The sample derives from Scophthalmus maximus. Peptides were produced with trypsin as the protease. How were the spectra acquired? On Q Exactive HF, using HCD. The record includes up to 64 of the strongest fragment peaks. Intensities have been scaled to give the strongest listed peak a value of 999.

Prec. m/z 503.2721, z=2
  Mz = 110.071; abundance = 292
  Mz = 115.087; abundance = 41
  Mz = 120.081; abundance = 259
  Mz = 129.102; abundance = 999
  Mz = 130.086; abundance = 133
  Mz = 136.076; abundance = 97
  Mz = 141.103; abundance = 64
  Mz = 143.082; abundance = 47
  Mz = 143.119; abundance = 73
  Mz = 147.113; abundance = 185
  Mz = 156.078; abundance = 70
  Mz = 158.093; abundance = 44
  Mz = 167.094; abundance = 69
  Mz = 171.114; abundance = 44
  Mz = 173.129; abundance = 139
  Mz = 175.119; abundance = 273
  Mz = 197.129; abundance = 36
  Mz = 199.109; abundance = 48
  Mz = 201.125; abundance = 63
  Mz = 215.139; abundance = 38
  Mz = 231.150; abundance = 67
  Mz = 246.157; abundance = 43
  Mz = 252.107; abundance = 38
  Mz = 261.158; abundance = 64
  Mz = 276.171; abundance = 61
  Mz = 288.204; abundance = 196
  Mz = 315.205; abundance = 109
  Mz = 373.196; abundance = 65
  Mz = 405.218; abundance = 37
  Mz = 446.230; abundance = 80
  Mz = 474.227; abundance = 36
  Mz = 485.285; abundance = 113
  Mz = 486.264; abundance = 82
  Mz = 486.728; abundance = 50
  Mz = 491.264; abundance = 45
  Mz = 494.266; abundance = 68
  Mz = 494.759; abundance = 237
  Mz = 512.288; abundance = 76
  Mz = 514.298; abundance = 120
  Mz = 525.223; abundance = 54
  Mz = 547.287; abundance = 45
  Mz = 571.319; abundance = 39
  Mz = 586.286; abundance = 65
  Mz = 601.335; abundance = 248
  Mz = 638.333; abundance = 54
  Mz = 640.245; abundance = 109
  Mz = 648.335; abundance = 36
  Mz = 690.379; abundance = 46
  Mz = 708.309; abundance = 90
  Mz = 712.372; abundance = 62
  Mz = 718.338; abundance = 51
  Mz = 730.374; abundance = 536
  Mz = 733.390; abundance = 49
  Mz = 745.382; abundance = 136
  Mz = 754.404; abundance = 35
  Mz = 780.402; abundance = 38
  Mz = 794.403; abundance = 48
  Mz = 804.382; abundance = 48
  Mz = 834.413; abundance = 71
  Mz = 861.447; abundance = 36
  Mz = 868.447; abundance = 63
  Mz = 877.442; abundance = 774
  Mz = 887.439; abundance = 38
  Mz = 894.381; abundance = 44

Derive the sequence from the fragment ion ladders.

Precursor (2+) at m/z 503.2721: neutral mass 1004.530 Da.

y ions in order from the C-terminus, measured from water plus a proton (19.018):
y1 175.119: +156.101 = R
y2 288.204: +113.085 = L/I
y4 514.298: +226.094 = perhaps E + P (order unknown)
y5 601.335: +87.037 = S
y6 730.374: +129.039 = E
y7 877.442: +147.068 = F
MH+ minus the last y ion: 128.09 = K

Reading the b ions from the N-terminus, with a proton (1.007) as the start:
b2 276.171: +275.164 = perhaps F + K (order unknown)
b3 405.218: +129.047 = E
b? 718.338: +313.120 = an open gap
How far from the last b ion to MH+ minus water? 269.19 = perhaps L/I + R (order unknown)

What the steps support is KFES<gap 226.094>LR; they leave the rest open. Any L could be I.

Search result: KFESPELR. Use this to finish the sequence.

The gap of 226.094 is PE, calculated 226.095.
Total: 1004.529 Da calculated, 1004.530 Da from the precursor.

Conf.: very strong
Peak assignments: 175.12 -> y1; 288.20 -> y2; 514.30 -> y4; 601.34 -> y5; 730.37 -> y6; 877.44 -> y7; 276.17 -> b2; 405.22 -> b3; 718.34 -> b6; 158.09 -> y1-NH3; 494.27 -> prec-H2O++; 494.76 -> prec-NH3++; 120.08 -> immonium F